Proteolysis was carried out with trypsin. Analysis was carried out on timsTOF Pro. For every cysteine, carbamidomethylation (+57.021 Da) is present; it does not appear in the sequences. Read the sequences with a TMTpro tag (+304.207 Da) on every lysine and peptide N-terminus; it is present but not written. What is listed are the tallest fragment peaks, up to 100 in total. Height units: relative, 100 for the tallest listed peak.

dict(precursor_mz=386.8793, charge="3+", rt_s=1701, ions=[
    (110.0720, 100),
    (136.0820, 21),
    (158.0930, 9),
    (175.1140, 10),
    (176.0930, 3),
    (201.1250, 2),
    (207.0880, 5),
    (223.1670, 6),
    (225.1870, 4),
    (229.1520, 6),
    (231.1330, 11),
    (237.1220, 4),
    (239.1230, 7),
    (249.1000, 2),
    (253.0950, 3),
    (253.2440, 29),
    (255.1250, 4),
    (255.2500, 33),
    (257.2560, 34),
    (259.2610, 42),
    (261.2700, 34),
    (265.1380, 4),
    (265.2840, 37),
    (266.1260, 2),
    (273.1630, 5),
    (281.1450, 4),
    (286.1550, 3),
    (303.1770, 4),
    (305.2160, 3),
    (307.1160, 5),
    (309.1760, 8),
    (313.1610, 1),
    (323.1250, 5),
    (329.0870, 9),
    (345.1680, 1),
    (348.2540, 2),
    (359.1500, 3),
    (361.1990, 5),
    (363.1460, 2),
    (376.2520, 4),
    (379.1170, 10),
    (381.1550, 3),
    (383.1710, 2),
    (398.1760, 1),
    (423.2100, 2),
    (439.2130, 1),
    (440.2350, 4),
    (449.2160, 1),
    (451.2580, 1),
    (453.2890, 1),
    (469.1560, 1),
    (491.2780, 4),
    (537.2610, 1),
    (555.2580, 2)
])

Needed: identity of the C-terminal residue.
Arginine (R)

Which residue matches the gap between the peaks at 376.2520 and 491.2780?
They sit 115.0260 apart, and that matches aspartate (D) (residue mass 115.0269).

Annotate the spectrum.
y2 +QR = 303.18; y3 +H = 440.24; y4 +D = 555.26; b1 +A = 376.25; b2 +D = 491.28; y1-17 = 158.09; y3-17 = 423.21; a1 = 348.25; imm H = 110.07; intact tag = 305.22

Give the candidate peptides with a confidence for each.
{"ADLDHQR": "secure, 98%"}

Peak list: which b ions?
b1 and b2.